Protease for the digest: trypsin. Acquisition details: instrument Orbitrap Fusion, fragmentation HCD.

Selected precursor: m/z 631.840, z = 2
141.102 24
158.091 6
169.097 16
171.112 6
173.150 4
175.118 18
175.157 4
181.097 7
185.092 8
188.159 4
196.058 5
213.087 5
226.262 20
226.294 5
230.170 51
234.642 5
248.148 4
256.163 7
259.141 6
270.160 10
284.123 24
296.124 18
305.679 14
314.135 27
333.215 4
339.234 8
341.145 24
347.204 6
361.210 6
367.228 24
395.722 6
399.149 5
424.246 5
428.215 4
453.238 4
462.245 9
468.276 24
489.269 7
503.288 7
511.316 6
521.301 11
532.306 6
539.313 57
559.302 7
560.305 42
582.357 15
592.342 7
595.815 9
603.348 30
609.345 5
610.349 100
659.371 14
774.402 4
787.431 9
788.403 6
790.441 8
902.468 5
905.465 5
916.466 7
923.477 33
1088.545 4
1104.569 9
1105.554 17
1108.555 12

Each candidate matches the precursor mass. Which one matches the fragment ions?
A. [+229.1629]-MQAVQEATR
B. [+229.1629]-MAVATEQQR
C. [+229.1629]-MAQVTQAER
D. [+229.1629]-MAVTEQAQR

A, which is [+229.1629]-MQAVQEATR. Matched b and y ions stand at 11 for A, 4 for B, 6 for C and 4 for D.

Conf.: 0.99
Peak assignments: y1-NH3 158.091, y1 175.118, cleaved tag 230.170, y2-NH3 259.141, a1 333.215, y3 347.204, b1 361.210, b2 489.269, a3 532.306, b3 560.305, b4 659.371, y7 774.402, b5 787.431, y8 902.468, b6 916.466, b8 1088.545